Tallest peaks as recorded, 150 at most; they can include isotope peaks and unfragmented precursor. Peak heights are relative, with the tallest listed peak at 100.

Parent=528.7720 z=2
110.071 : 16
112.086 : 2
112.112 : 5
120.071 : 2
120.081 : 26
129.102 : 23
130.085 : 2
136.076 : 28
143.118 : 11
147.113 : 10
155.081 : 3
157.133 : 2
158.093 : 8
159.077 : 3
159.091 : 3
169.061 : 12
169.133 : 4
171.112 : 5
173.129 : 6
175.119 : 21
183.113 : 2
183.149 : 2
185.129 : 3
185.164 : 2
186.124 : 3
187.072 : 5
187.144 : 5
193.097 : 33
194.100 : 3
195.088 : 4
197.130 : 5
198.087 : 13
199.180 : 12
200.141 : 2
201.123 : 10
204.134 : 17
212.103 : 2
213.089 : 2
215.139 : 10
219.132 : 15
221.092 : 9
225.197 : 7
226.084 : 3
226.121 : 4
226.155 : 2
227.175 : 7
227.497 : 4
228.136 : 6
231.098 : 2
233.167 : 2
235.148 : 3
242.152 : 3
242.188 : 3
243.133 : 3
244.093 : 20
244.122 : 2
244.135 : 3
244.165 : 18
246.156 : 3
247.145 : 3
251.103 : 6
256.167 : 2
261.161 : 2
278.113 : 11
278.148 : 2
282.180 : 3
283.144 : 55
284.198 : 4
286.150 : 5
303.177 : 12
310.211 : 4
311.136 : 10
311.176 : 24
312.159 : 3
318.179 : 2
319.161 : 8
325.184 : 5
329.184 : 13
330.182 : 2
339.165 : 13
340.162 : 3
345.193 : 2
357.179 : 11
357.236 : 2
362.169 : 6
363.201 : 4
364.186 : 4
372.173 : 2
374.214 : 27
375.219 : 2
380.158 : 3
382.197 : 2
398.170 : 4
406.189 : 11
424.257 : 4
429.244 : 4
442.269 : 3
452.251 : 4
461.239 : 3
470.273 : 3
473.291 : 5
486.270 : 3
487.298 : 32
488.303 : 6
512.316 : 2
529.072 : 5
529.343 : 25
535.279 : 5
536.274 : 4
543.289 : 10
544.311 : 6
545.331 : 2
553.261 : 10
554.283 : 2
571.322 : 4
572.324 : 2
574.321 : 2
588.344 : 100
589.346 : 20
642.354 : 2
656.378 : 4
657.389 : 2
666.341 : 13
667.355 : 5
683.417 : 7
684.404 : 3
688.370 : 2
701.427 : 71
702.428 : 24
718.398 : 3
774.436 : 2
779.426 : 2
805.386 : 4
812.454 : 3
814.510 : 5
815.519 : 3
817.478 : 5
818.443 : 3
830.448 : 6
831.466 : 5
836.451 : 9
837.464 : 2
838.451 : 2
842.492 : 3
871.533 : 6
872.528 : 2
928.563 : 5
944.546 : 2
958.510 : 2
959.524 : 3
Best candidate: GYGIIFSN[Deamidated]GK [98%]
PTMs: deamidation on N8
Precursor error: +0.6 ppm
Matched intensity: 19%
Neutral mass: 1055.529 Da
Order not shown by the fragments: G1-Y2
Annotation:
- 193.097: a_2
- 136.076: immonium Y
- 120.081: immonium F
- 129.102: y_1-H2O
- 204.134: y_2
- 666.341: y_6
- 406.189: y_4
- 278.113: b_3
- 147.113: y_1
- 553.261: y_5
- 836.451: y_8
- 221.092: b_2
- 319.161: y_3
- 186.124: y_2-H2O
- 194.100: a_2 13C
- 486.270: b_5-H2O
- 818.443: y_8-H2O
- 130.085: y_1-NH3
- 779.426: y_7

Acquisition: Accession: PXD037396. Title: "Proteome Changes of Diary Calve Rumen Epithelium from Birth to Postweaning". Species: Bos taurus. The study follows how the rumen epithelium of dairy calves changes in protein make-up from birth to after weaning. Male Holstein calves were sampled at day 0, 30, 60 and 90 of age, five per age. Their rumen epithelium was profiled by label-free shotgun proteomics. Conditions of this sample: strain: Holstein; material: rumen epithelium. The proteins underwent trypsin digestion. Instrument: Q Exactive HF; fragmentation: HCD.